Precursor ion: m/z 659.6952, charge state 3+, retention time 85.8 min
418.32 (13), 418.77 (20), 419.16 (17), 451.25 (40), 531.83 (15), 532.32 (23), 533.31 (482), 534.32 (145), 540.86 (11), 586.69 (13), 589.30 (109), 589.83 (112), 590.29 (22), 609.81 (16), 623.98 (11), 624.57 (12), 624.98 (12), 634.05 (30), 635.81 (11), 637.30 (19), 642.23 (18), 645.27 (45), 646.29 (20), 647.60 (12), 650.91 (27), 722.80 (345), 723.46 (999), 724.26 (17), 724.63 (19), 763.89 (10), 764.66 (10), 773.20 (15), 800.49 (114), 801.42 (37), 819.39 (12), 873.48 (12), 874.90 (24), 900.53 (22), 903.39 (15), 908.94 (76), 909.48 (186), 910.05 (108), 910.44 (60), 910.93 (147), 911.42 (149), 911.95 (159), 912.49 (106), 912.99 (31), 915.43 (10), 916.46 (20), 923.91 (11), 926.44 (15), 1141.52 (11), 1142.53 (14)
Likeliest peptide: (tmtpro)-LDFRPEDYWK(tmtpro), 99%
Modified residues: a TMTpro tag on the N-terminus and a TMTpro tag on K10 | Mass error: -0.8 ppm | Bonds covered: 4 of 9 | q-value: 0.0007 | From protein: Putative lipoprotein (KY5_5078, A0A291QF03) | Residues: 208-217 | Species: Streptomyces formicae | Measured neutral mass: 1976.064 Da | Order taken from the database: L1-D2, F3-R4, P5-D7, Y8-W9
Peak identities:
b4++: 418.77
y1: 451.25
b2: 533.31
b2 13C: 534.32
b7++: 589.30
y8++: 722.80
y3: 800.49
y3 13C: 801.42
b5-NH3: 916.46

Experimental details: Source organism: Streptomyces formicae. The sample: material: whole-cell biomass; medium: SFM agar; time: 5 days growth. The sample was digested using trypsin. Instrument: Orbitrap Eclipse; fragmentation: CID. Expect fragment mass errors of up to 0.5 m/z.